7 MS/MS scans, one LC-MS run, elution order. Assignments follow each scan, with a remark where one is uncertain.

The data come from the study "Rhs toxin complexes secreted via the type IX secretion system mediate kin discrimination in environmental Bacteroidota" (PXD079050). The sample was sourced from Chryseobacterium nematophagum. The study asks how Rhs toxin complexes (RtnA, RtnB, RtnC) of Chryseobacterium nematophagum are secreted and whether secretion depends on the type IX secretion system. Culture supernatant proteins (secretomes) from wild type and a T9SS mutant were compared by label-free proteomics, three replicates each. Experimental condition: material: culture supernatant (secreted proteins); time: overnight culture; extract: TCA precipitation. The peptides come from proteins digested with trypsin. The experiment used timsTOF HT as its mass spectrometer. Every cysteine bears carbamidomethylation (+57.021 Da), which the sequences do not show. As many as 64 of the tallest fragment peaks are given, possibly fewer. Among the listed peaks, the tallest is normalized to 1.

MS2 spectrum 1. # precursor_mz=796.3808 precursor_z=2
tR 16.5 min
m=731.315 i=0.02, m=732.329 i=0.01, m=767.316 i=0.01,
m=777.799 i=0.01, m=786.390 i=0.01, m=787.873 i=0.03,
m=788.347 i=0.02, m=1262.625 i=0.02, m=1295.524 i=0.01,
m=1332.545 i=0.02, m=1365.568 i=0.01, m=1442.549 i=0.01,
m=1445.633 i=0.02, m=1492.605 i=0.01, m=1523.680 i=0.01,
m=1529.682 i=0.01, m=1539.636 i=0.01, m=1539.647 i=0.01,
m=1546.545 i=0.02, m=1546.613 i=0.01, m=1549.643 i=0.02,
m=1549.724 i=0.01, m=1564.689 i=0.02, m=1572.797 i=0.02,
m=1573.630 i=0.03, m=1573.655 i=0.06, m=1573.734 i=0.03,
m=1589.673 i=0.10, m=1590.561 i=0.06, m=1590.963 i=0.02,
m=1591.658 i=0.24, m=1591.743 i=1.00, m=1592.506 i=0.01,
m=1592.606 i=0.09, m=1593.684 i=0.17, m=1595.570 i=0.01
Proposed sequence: KVGEDGGKEDDSDIK - 0.60
Fragment assignments:
m=731.315 i=0.02 [none], m=732.329 i=0.01 [y14^2], m=767.316 i=0.01 [none],
m=777.799 i=0.01 [none], m=786.390 i=0.01 [none], m=787.873 i=0.03 [p-NH3^2],
m=788.347 i=0.02 [none], m=1262.625 i=0.02 [none], m=1295.524 i=0.01 [none],
m=1332.545 i=0.02 [b13], m=1365.568 i=0.01 [none], m=1442.549 i=0.01 [none],
m=1445.633 i=0.02 [b14], m=1492.605 i=0.01 [none], m=1523.680 i=0.01 [none],
m=1529.682 i=0.01 [none], m=1539.636 i=0.01 [none], m=1539.647 i=0.01 [none],
m=1546.545 i=0.02 [none], m=1546.613 i=0.01 [none], m=1549.643 i=0.02 [none],
m=1549.724 i=0.01 [none], m=1564.689 i=0.02 [none], m=1572.797 i=0.02 [none],
m=1573.630 i=0.03 [none], m=1573.655 i=0.06 [none], m=1573.734 i=0.03 [none],
m=1589.673 i=0.10 [none], m=1590.561 i=0.06 [none], m=1590.963 i=0.02 [none],
m=1591.658 i=0.24 [none], m=1591.743 i=1.00 [p], m=1592.506 i=0.01 [none],
m=1592.606 i=0.09 [none], m=1593.684 i=0.17 [none], m=1595.570 i=0.01 [none]

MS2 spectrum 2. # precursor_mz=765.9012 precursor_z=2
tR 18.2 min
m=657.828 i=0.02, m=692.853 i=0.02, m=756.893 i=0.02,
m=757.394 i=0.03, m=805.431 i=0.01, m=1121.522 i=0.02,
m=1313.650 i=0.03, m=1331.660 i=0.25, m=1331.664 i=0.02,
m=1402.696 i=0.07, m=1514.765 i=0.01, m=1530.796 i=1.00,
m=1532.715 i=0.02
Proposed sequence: KAPLSNDQKAEMAK - 0.90
Formula: C64H111N19O22S | Mass error: +0.4 ppm
Fragment assignments:
m=657.828 i=0.02 [y12-NH3^2], m=692.853 i=0.02 [b13^2], m=756.893 i=0.02 [p-H2O^2],
m=757.394 i=0.03 [p-NH3^2], m=805.431 i=0.01 [y7], m=1121.522 i=0.02 [y10],
m=1313.650 i=0.03 [b12], m=1331.660 i=0.25 [none], m=1331.664 i=0.02 [y12],
m=1402.696 i=0.07 [y13], m=1514.765 i=0.01 [none], m=1530.796 i=1.00 [p],
m=1532.715 i=0.02 [none]

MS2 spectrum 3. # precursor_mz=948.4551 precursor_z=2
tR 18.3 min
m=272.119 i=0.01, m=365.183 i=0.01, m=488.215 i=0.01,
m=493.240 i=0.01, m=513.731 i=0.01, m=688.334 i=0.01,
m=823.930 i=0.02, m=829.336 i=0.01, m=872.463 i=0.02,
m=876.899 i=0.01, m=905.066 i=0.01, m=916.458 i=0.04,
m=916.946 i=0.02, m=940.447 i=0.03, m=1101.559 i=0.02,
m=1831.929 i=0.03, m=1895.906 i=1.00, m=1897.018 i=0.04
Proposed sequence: AATEKDAGKDISESGAM(ox)AK - 0.60
Fragment assignments:
m=272.119 i=0.01 [none], m=365.183 i=0.01 [y3], m=488.215 i=0.01 [none],
m=493.240 i=0.01 [y5], m=513.731 i=0.01 [none], m=688.334 i=0.01 [none],
m=823.930 i=0.02 [none], m=829.336 i=0.01 [none], m=872.463 i=0.02 [b9],
m=876.899 i=0.01 [none], m=905.066 i=0.01 [none], m=916.458 i=0.04 [p-CH4SO^2],
m=916.946 i=0.02 [none], m=940.447 i=0.03 [none], m=1101.559 i=0.02 [none],
m=1831.929 i=0.03 [none], m=1895.906 i=1.00 [p], m=1897.018 i=0.04 [none]

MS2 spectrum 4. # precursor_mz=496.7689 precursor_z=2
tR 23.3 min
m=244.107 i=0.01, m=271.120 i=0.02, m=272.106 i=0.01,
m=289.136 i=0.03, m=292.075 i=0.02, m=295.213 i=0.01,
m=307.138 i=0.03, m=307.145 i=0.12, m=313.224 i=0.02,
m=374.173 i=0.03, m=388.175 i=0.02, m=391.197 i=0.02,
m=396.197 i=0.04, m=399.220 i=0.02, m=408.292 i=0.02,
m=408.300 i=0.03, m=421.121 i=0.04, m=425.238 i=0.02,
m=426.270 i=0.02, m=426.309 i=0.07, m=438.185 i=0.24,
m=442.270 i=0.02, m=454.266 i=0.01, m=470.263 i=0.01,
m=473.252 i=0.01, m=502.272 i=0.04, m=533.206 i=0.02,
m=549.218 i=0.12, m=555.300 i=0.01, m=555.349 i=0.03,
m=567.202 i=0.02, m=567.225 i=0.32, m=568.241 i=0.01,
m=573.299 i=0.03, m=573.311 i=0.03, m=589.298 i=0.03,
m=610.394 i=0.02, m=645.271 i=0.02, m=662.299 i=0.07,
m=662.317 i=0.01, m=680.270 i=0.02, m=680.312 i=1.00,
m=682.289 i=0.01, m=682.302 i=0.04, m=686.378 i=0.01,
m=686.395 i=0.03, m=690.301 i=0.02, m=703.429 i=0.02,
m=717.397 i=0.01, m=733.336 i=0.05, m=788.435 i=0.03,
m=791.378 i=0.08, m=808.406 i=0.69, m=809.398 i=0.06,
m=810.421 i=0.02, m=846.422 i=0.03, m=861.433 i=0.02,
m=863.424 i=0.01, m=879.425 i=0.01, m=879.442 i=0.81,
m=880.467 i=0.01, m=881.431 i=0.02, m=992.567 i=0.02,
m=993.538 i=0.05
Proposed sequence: IAKLEMCK - 0.99
Formula: C42H77N11O12S2 | Mass error: +3.8 ppm
Fragment assignments:
m=244.107 i=0.01 [none], m=271.120 i=0.02 [none], m=272.106 i=0.01 [none],
m=289.136 i=0.03 [none], m=292.075 i=0.02 [none], m=295.213 i=0.01 [b3-H2O],
m=307.138 i=0.03 [none], m=307.145 i=0.12 [y2], m=313.224 i=0.02 [b3],
m=374.173 i=0.03 [internal-LEM], m=388.175 i=0.02 [none], m=391.197 i=0.02 [none],
m=396.197 i=0.04 [y6-NH3^2], m=399.220 i=0.02 [none], m=408.292 i=0.02 [none],
m=408.300 i=0.03 [b4-H2O], m=421.121 i=0.04 [internal-EMC], m=425.238 i=0.02 [none],
m=426.270 i=0.02 [none], m=426.309 i=0.07 [b4], m=438.185 i=0.24 [y3],
m=442.270 i=0.02 [internal-AKLE], m=454.266 i=0.01 [none], m=470.263 i=0.01 [none],
m=473.252 i=0.01 [none], m=502.272 i=0.04 [internal-KLEM], m=533.206 i=0.02 [none],
m=549.218 i=0.12 [y4-H2O], m=555.300 i=0.01 [none], m=555.349 i=0.03 [b5],
m=567.202 i=0.02 [none], m=567.225 i=0.32 [y4], m=568.241 i=0.01 [none],
m=573.299 i=0.03 [none], m=573.311 i=0.03 [none], m=589.298 i=0.03 [none],
m=610.394 i=0.02 [none], m=645.271 i=0.02 [none], m=662.299 i=0.07 [y5-H2O],
m=662.317 i=0.01 [none], m=680.270 i=0.02 [none], m=680.312 i=1.00 [y5],
m=682.289 i=0.01 [none], m=682.302 i=0.04 [none], m=686.378 i=0.01 [none],
m=686.395 i=0.03 [b6], m=690.301 i=0.02 [none], m=703.429 i=0.02 [none],
m=717.397 i=0.01 [none], m=733.336 i=0.05 [none], m=788.435 i=0.03 [none],
m=791.378 i=0.08 [y6-NH3], m=808.406 i=0.69 [y6], m=809.398 i=0.06 [none],
m=810.421 i=0.02 [none], m=846.422 i=0.03 [b7], m=861.433 i=0.02 [y7-H2O],
m=863.424 i=0.01 [none], m=879.425 i=0.01 [none], m=879.442 i=0.81 [y7],
m=880.467 i=0.01 [none], m=881.431 i=0.02 [none], m=992.567 i=0.02 [none],
m=993.538 i=0.05 [none]

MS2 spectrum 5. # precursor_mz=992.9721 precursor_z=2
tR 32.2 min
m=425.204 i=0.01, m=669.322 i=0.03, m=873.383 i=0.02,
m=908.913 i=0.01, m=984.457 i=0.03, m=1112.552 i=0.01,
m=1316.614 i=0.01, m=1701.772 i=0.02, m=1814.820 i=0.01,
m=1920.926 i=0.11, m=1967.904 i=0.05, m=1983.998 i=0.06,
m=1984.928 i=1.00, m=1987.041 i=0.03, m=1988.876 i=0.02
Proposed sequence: AVNHGTYQQIGM(ox)PFYDK - 0.90
Formula: C89H129N23O27S | Mass error: +7.4 ppm | Protein: T9SS C-terminal target domain-containing protein (D1632_04700, A0A3M7LCL1)
Fragment assignments:
m=425.204 i=0.01 [y3], m=669.322 i=0.03 [y5], m=873.383 i=0.02 [y7],
m=908.913 i=0.01 [none], m=984.457 i=0.03 [p-NH3^2], m=1112.552 i=0.01 [b10],
m=1316.614 i=0.01 [b12], m=1701.772 i=0.02 [none], m=1814.820 i=0.01 [y15],
m=1920.926 i=0.11 [none], m=1967.904 i=0.05 [none], m=1983.998 i=0.06 [none],
m=1984.928 i=1.00 [p], m=1987.041 i=0.03 [none], m=1988.876 i=0.02 [none]

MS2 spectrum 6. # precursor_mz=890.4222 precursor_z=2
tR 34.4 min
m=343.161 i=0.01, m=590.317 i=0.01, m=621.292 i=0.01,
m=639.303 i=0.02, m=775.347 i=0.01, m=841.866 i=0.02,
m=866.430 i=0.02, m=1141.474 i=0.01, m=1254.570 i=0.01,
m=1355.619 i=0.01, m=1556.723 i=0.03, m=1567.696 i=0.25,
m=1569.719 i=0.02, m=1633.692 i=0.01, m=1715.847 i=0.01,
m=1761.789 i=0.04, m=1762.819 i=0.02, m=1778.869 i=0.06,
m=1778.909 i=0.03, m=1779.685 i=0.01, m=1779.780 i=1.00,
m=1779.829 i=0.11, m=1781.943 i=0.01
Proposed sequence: VNEVYSANENDLIDGK - 0.60
Fragment assignments:
m=343.161 i=0.01 [b3], m=590.317 i=0.01 [none], m=621.292 i=0.01 [none],
m=639.303 i=0.02 [none], m=775.347 i=0.01 [y14-NH3^2], m=841.866 i=0.02 [none],
m=866.430 i=0.02 [none], m=1141.474 i=0.01 [none], m=1254.570 i=0.01 [none],
m=1355.619 i=0.01 [none], m=1556.723 i=0.03 [none], m=1567.696 i=0.25 [none],
m=1569.719 i=0.02 [none], m=1633.692 i=0.01 [none], m=1715.847 i=0.01 [none],
m=1761.789 i=0.04 [none], m=1762.819 i=0.02 [none], m=1778.869 i=0.06 [none],
m=1778.909 i=0.03 [none], m=1779.685 i=0.01 [none], m=1779.780 i=1.00 [none],
m=1779.829 i=0.11 [p], m=1781.943 i=0.01 [none]

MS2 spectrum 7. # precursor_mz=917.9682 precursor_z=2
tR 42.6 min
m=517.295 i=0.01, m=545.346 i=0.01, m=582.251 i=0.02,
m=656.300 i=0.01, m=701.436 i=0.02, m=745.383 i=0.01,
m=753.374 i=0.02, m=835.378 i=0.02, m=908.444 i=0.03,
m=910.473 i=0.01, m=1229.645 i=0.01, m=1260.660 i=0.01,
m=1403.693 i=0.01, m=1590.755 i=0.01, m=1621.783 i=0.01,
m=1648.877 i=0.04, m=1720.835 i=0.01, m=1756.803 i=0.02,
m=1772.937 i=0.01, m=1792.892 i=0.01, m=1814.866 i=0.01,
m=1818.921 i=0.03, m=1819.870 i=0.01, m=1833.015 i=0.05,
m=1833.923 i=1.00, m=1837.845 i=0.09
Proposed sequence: ADFQLDKNSDGVIWVK - 0.90
Formula: C83H127N21O26 | Mass error: -2.3 ppm
Fragment assignments:
m=517.295 i=0.01 [none], m=545.346 i=0.01 [y4], m=582.251 i=0.02 [none],
m=656.300 i=0.01 [none], m=701.436 i=0.02 [y6], m=745.383 i=0.01 [none],
m=753.374 i=0.02 [none], m=835.378 i=0.02 [none], m=908.444 i=0.03 [none],
m=910.473 i=0.01 [none], m=1229.645 i=0.01 [none], m=1260.660 i=0.01 [y11],
m=1403.693 i=0.01 [b13], m=1590.755 i=0.01 [none], m=1621.783 i=0.01 [none],
m=1648.877 i=0.04 [y14], m=1720.835 i=0.01 [none], m=1756.803 i=0.02 [none],
m=1772.937 i=0.01 [none], m=1792.892 i=0.01 [none], m=1814.866 i=0.01 [none],
m=1818.921 i=0.03 [none], m=1819.870 i=0.01 [none], m=1833.015 i=0.05 [none],
m=1833.923 i=1.00 [none], m=1837.845 i=0.09 [none]